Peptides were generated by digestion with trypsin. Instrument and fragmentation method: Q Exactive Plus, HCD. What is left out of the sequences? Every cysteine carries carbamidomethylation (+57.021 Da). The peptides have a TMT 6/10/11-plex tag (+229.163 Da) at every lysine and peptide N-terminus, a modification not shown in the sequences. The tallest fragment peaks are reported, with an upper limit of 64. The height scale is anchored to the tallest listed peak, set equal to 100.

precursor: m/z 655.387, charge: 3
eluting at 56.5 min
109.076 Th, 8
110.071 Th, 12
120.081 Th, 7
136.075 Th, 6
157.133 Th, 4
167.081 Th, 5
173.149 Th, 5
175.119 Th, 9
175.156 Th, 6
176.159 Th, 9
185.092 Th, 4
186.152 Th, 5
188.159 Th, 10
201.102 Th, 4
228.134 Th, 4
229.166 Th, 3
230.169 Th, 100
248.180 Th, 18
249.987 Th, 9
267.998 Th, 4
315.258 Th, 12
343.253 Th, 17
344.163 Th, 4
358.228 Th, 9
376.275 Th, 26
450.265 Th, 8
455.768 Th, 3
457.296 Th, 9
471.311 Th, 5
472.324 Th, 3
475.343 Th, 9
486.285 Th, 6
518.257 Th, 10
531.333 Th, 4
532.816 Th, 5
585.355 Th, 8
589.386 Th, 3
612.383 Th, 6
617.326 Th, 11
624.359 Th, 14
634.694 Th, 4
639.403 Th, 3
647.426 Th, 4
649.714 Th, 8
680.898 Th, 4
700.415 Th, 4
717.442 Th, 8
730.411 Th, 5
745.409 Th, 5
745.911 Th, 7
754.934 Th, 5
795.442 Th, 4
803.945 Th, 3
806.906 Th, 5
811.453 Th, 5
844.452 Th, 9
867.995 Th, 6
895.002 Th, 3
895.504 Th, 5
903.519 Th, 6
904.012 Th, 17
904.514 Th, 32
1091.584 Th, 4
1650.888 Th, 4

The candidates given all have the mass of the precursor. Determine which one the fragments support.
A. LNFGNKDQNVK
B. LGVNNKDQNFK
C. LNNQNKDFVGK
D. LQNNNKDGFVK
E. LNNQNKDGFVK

A
b and y ions that find a matching peak: 10 for A, 3 for B, 4 for C, 7 for D and 6 for E.

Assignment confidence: 99%
Assignments: 230.17 = tag ion | 376.28 = y1 | 343.25 = b1 | 624.36 = b7^2 | 315.26 = a1 | 475.34 = y2 | 457.30 = b2 | 717.44 = y4 | 649.71 = prec-17^3 | 120.08 = immonium F | 745.91 = b9^2 13C | 811.45 = y10^2 | 745.41 = b9^2 | 680.90 = y8^2 | 700.42 = y4-17 | 589.39 = y3